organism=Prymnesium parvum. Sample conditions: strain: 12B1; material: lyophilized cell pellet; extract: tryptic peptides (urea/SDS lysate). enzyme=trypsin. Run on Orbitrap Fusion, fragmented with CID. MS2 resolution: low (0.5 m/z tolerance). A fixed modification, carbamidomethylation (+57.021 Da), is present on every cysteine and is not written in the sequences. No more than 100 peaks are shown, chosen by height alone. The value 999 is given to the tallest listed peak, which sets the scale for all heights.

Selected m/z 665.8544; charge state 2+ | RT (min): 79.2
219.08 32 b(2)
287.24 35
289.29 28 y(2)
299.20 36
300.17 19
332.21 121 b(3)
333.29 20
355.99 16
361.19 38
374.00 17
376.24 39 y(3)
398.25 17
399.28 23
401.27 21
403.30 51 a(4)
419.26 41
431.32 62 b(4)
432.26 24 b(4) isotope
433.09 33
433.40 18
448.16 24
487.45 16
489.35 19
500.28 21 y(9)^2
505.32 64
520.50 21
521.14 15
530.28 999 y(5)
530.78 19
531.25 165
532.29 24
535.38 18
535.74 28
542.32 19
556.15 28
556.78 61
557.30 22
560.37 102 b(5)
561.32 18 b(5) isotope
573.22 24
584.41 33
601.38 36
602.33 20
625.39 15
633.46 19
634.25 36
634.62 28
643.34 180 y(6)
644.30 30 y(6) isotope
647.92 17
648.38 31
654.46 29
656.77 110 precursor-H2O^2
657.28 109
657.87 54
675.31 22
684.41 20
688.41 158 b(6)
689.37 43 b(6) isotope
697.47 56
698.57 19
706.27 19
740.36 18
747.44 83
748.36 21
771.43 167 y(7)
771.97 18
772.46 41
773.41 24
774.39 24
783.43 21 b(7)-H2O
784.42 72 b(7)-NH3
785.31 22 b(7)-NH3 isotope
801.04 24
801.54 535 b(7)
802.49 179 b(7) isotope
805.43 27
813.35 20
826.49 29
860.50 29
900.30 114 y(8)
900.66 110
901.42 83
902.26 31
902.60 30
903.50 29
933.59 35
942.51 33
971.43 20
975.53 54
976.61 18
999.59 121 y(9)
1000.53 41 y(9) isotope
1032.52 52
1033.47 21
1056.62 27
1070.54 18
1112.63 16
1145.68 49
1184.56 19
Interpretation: FAIVEQLPGSNR, probability 99%
Modified residues: none
Chemical formula: C59H95N17O18
Backbone bonds with an ion: 8 of 11
Residues the ladder does not order: F1-A2, P8-G9, N11-R12